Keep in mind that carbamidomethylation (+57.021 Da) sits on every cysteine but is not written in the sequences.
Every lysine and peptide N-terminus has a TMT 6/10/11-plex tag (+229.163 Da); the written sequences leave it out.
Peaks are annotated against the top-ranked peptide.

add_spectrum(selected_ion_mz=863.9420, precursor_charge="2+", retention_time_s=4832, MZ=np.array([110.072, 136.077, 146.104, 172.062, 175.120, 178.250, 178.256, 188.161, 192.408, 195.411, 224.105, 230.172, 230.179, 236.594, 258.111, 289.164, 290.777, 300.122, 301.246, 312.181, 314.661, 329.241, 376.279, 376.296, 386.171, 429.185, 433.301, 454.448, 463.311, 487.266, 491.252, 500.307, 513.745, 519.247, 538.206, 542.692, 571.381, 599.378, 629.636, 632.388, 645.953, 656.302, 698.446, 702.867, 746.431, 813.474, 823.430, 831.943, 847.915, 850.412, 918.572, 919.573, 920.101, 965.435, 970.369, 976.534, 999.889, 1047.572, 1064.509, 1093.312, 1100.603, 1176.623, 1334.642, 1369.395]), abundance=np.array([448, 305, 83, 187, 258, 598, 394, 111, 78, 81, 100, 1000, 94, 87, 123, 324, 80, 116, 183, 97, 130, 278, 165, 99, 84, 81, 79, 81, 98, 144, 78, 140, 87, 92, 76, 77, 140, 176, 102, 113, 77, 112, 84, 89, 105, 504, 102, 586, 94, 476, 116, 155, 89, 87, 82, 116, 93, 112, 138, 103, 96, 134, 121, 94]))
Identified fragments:
y1 +R: 175.120
b1 +V: 329.241
b3 +NG: 500.307
b4 +V: 599.378
b5 +V: 698.446
b6 +D: 813.474
b7 +Y: 976.534
b8 +A: 1047.572
b9 +E: 1176.623
y5-CH4SO: 487.266
y8-CH4SO: 850.412
y9-CH4SO: 965.435
y10-CH4SO: 1064.509
y13-CH4SO: 1334.642
a1: 301.246
a4: 571.381
prec-CH4SO^2: 831.943
immonium Y: 136.077
whole tag: 230.172
Peptide call: VNGVVDYAEATM(+15.99)GR - 0.99
Chemical formula: C70[13C]4H120N19[15N]O25S | Explained intensity: 46% | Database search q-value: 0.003 | Protein: Amino acid permease-associated region (Dhaf_2592, B8FVB0) | Species: Desulfitobacterium hafniense | Measured neutral mass: 1725.869 Da | Order not fixed by the main ion series: N2-G3, A10-G13

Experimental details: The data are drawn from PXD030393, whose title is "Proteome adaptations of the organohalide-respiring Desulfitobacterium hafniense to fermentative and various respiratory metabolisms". The sample was sourced from Desulfitobacterium hafniense DCB-2. Recorded for this sample: strain: DCB-2; material: cells; extract: OFF-Gel peptide fraction; fraction: 02. Proteolysis was carried out with trypsin. Acquisition details: instrument Orbitrap Fusion Lumos, fragmentation HCD.